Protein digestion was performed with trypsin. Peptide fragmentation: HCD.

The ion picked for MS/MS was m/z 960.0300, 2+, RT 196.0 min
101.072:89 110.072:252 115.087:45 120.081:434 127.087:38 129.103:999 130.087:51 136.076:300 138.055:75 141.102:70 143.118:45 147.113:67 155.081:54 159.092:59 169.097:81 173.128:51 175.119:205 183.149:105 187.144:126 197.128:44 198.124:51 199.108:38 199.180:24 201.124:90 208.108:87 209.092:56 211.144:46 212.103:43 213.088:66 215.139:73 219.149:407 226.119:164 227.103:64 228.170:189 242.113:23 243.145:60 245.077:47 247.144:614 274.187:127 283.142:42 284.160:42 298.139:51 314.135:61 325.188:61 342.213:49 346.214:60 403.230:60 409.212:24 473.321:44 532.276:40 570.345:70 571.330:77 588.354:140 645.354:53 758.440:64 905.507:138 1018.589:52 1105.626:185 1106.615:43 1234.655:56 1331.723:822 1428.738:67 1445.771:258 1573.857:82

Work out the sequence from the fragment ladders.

The precursor, m/z 960.0300 with charge state 2+, has neutral mass 1918.045 Da.

y series from the C-terminal end, starting value H2O + H+ (19.018):
y1 175.119: +156.101 = R
y2 274.187: +99.068 = V
y3 403.230: +129.043 = E
y4 532.276: +129.046 = E
y5 645.354: +113.078 = L/I
y6 758.440: +113.086 = L/I
y7 905.507: +147.067 = F
y8 1018.589: +113.082 = L/I
y9 1105.626: +87.037 = S
y10 1234.655: +129.029 = E
y11 1331.723: +97.068 = P
y12 1445.771: +114.048 = N
y13 1573.857: +128.086 = K
Delta mass, final y ion to intact peptide (MH+): 345.20 = a gap, not read here

b fragments, read from the N-terminus, starting with one proton (1.007):
b2 247.144: +246.137 = a gap, perhaps F + V
b3 346.214: +99.070 = V
b5 588.354: +242.140 = a gap, perhaps E + L/I, or K + N

What the steps support is (246.137 Da)VKNPESLFLLEEVR; they leave the rest open. L stands for leucine or isoleucine, which have the same mass.

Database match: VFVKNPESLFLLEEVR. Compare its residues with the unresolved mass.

- VF: calculated 246.137, observed 246.137
Its calculated mass is 1918.056 Da, and the precursor gives 1918.045.

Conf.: 0.90
Assignments:
120.081	imm F
173.128	int(SL-CO)
175.119	y1
199.108	int(PE-CO)
201.124	int(SL)
209.092	int(PE-H2O)
212.103	int(NP)
219.149	a2
227.103	int(PE)
228.170	int(VK)
243.145	int(KN)
247.144	b2
274.187	y2
314.135	int(PES)
342.213	int(VKN)
346.214	b3
403.230	y3
532.276	y4
570.345	b5-H2O
571.330	b5-NH3
588.354	b5
645.354	y5
758.440	y6
905.507	y7
1018.589	y8
1105.626	y9
1234.655	y10
1331.723	y11
1428.738	y12-NH3
1445.771	y12
1573.857	y13